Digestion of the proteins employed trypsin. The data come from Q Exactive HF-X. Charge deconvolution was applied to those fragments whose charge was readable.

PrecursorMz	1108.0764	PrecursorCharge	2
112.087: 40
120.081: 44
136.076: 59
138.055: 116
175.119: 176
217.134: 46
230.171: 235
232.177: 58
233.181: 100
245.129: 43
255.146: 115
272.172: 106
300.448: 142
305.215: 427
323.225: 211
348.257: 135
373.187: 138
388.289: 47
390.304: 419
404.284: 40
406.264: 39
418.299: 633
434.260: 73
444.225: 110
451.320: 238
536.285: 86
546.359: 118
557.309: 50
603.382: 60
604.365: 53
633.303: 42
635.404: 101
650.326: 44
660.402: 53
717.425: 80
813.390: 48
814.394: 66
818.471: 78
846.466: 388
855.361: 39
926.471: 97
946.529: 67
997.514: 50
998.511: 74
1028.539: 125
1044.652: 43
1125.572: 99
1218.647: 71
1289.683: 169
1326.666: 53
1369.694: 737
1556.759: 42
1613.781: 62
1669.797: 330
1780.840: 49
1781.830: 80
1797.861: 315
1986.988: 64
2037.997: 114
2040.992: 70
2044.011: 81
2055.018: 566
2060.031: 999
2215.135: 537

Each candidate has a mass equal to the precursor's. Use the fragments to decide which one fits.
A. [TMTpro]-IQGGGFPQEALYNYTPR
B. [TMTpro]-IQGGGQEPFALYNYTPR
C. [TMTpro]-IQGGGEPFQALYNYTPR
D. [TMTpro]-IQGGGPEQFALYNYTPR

Answer: C, [TMTpro]-IQGGGEPFQALYNYTPR. Series b and y, matched ions: 16 for A, 16 for B, 19 for C and 16 for D.

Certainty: confident, 99%
Interpreted peaks:
y1	175.12
y2	272.17
y4	536.29
y5	650.33
y6	813.39
y7	926.47
y8	997.51
y9	1125.57
y11	1369.69
y15	1669.80
y16	1797.86
b1	418.30
b2	546.36
b3	603.38
b4	660.40
b5	717.43
b6	846.47
b9	1218.65
b10	1289.68
y2-NH3	255.15
y5-NH3	633.30
y16-NH3	1780.84
a1	390.30
a6	818.47
int PF-CO	217.13
int PF	245.13
int PFQ	373.19
int PFQA	444.23
int PFQAL	557.31
immonium R-NH3	112.09
immonium F	120.08
immonium Y	136.08
tag ion	305.22
y16-NH3 13C	1781.83